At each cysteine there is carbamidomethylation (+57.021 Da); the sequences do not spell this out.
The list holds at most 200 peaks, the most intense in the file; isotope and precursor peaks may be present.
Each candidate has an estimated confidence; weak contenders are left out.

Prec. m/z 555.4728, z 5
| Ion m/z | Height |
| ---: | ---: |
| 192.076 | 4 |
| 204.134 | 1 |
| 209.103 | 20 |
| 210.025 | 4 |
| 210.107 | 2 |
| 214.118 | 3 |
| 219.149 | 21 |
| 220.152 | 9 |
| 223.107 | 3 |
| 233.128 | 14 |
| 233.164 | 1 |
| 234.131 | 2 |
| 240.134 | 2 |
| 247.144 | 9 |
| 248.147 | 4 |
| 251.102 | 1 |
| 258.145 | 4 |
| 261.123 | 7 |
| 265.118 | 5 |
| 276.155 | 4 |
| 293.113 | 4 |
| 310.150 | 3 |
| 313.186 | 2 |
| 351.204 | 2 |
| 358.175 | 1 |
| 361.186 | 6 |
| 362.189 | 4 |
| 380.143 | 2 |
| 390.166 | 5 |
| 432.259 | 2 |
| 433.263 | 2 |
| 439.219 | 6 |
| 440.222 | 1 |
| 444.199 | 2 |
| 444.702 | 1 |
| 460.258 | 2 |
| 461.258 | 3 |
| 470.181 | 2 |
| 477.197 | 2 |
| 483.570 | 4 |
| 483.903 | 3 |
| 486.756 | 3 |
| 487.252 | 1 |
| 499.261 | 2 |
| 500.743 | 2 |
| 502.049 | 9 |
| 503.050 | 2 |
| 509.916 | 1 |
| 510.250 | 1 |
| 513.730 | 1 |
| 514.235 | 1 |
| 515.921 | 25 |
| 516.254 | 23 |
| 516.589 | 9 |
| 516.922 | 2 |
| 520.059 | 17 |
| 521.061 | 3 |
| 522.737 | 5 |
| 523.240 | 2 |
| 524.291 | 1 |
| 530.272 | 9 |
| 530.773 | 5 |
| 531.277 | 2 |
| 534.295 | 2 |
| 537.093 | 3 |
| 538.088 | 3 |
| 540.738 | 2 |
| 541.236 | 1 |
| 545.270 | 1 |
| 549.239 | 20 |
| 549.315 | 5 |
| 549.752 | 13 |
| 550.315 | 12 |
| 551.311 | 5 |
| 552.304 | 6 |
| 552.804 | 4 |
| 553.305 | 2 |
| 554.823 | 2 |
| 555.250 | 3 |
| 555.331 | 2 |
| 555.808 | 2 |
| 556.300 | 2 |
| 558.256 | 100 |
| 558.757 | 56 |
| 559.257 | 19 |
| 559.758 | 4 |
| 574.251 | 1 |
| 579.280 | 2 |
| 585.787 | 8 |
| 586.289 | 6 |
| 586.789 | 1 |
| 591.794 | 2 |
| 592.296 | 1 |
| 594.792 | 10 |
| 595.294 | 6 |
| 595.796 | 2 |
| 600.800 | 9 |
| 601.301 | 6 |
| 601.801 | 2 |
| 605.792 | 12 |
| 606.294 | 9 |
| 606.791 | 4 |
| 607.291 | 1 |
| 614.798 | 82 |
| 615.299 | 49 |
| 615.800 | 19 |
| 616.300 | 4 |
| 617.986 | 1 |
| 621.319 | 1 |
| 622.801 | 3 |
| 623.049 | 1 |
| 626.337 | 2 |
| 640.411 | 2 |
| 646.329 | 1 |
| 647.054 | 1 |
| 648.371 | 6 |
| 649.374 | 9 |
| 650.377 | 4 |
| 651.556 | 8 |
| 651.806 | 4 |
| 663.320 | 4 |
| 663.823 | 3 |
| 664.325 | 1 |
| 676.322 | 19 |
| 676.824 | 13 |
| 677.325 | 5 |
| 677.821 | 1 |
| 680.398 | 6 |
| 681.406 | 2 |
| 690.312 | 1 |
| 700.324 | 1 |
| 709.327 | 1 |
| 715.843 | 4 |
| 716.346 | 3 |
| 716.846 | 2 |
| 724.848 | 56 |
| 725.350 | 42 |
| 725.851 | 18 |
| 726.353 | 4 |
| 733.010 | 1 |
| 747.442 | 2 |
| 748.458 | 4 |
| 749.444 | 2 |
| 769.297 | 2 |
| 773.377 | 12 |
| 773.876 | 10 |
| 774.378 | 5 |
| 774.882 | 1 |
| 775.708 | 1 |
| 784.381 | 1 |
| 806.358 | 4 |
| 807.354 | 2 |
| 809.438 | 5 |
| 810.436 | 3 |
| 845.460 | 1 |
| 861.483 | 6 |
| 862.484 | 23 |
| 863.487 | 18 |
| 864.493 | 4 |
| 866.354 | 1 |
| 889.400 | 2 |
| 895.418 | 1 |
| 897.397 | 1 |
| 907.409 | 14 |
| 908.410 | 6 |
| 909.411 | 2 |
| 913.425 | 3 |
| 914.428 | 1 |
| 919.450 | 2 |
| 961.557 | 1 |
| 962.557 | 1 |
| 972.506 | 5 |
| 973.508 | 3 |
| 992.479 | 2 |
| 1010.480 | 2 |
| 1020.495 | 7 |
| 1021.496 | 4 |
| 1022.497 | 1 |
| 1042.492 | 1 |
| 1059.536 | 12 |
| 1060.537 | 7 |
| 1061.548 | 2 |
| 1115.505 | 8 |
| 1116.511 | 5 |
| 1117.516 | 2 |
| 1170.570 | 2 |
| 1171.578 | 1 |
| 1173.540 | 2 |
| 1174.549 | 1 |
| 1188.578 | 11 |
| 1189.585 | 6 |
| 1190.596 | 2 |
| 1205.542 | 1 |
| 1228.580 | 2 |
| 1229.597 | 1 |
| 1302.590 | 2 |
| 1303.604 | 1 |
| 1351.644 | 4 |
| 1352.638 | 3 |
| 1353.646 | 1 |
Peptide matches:
- AHTCFNRIDIPPYESYEKLYEK (confidence 99%)
Mods: only the fixed ones; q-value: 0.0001; Neutral mass: 2772.328 Da; Residues whose order the peaks leave open: A1-H2, F5-R7, E21-K22
Interpreted peaks:
m/z 558.256: b9^2
m/z 614.798: b10^2
m/z 558.757: b9^2 iso1
m/z 724.848: y11^2
m/z 615.299: b10^2 iso1
m/z 725.350: y11^2 iso1
m/z 515.921: y12^3
m/z 516.254: y12^3 iso1
m/z 209.103: b2
m/z 676.322: y10^2
m/z 615.800: b10^2 iso2
m/z 559.257: b9^2 iso2
m/z 725.851: y11^2 iso2
m/z 233.128: int(PY-CO)
m/z 676.824: y10^2 iso1
m/z 605.792: b10-H2O^2
m/z 1059.536: y8
m/z 773.377: y12^2
m/z 1188.578: y9
m/z 594.792: y9^2
m/z 773.876: y12^2 iso1
m/z 530.272: y8^2
m/z 606.294: b10-H2O^2 iso1
m/z 516.589: y12^3 iso2
m/z 585.787: y9-H2O^2
m/z 1115.505: b9
m/z 261.123: int(PY)
m/z 1060.537: y8 iso1
m/z 552.304: y4
m/z 595.294: y9^2 iso1
m/z 1189.585: y9 iso1
m/z 439.219: y3
m/z 586.289: y9-H2O^2 iso1
m/z 680.398: y5
m/z 809.438: y6
m/z 774.378: y12^2 iso2
m/z 530.773: y8^2 iso1
m/z 972.506: y7
m/z 677.325: y10^2 iso2
m/z 265.118: int(YE-CO)
m/z 390.166: int(PYE)
m/z 1116.511: b9 iso1
m/z 258.145: y2-H2O
m/z 1351.644: y10
m/z 276.155: y2
m/z 726.353: y11^2 iso3
m/z 616.300: b10^2 iso3
m/z 663.320: b11^2
m/z 293.113: int(YE)
m/z 483.570: y11^3
m/z 606.791: b10-H2O^2 iso2
m/z 559.758: b9^2 iso3
m/z 715.843: y11-H2O^2
m/z 310.150: b3
m/z 1352.638: y10 iso1
m/z 716.346: y11-H2O^2 iso1
m/z 483.903: y11^3 iso1
m/z 486.756: y7^2
m/z 973.508: y7 iso1
m/z 223.107: int(SY-CO)
m/z 663.823: b11^2 iso1
m/z 810.436: y6 iso1
m/z 444.199: b7^2
m/z 553.305: y4 iso1
m/z 595.796: y9^2 iso2
m/z 210.107: b2 iso1
m/z 1190.596: y9 iso2
m/z 516.922: y12^3 iso3
m/z 1170.570: y9-H2O
m/z 716.846: y11-H2O^2 iso2
m/z 470.181: b4
m/z 1117.516: b9 iso2
m/z 499.261: int(NRID)
m/z 1061.548: y8 iso2
m/z 380.143: int(YES)
m/z 681.406: y5 iso1
m/z 500.743: b8^2
m/z 234.131: int(PY-CO) iso1
m/z 534.295: y4-H2O
m/z 1228.580: b10
m/z 531.277: y8^2 iso2
m/z 477.197: int(PYES)
m/z 251.102: int(SY)
m/z 586.789: y9-H2O^2 iso2
m/z 1353.646: y10 iso2
m/z 664.325: b11^2 iso2
m/z 1171.578: y9-H2O iso1
m/z 444.702: b7^2 iso1
m/z 784.381: b13-H2O^2
m/z 607.291: b10-H2O^2 iso3
m/z 774.882: y12^2 iso3
m/z 440.222: y3 iso1
m/z 677.821: y10^2 iso3
m/z 358.175: int(PPY)
m/z 574.251: int(PPYES)
Another precursor seems to contribute: FVNVVPTFGK [z=2] - y2 204.134, b2 247.144, y3 351.204, b3 361.186, b4 460.258, y6 648.371, y7 747.442, y8 861.483

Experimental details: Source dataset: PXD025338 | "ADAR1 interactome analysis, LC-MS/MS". Sample: Homo sapiens. Sample conditions: strain: HEK-293T; material: cells. Digestion was done with trypsin. Acquired on Q Exactive with HCD.